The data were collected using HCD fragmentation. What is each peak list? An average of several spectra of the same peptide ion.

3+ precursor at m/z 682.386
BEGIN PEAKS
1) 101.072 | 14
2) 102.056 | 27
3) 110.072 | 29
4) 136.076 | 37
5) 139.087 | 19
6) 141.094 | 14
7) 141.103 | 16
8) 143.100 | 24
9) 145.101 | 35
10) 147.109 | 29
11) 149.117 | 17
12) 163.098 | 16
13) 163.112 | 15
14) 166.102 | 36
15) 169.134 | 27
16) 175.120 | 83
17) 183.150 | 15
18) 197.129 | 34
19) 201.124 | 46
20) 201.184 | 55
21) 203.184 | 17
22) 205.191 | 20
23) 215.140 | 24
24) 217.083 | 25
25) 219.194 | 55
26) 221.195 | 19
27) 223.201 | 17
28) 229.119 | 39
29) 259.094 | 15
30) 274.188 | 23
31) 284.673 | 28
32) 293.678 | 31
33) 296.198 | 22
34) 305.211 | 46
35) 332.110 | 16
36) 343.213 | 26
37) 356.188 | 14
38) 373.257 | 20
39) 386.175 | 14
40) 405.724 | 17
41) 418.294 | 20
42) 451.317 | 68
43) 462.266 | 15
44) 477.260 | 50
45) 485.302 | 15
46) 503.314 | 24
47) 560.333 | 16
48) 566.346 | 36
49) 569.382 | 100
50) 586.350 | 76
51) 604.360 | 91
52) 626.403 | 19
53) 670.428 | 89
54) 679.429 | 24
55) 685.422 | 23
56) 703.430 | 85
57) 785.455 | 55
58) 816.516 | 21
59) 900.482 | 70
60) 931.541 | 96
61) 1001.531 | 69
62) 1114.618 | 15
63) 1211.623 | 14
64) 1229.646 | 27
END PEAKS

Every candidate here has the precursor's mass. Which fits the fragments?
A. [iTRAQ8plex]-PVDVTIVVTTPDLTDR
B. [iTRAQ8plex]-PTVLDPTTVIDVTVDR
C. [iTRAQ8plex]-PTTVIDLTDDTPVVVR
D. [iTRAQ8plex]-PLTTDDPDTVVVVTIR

C, that is, [iTRAQ8plex]-PTTVIDLTDDTPVVVR.

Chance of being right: 0.99
Identified fragments: [(569.382, "y5"), (931.541, "b6"), (604.360, "b3"), (670.428, "y6"), (703.430, "b4"), (175.120, "y1"), (586.350, "b3-H2O"), (900.482, "y8"), (1001.531, "y9"), (785.455, "y7"), (201.124, "TV internal"), (305.211, "whole tag"), (229.119, "ID internal"), (197.129, "PV internal"), (169.134, "PV-CO internal"), (1229.646, "y11"), (217.083, "TD internal"), (503.314, "b2"), (215.140, "LT internal"), (274.188, "y2"), (685.422, "b4-H2O"), (296.198, "PVV internal"), (816.516, "b5"), (373.257, "y3"), (332.110, "TDD internal"), (485.302, "b2-H2O"), (1114.618, "y10"), (1211.623, "y11-H2O")]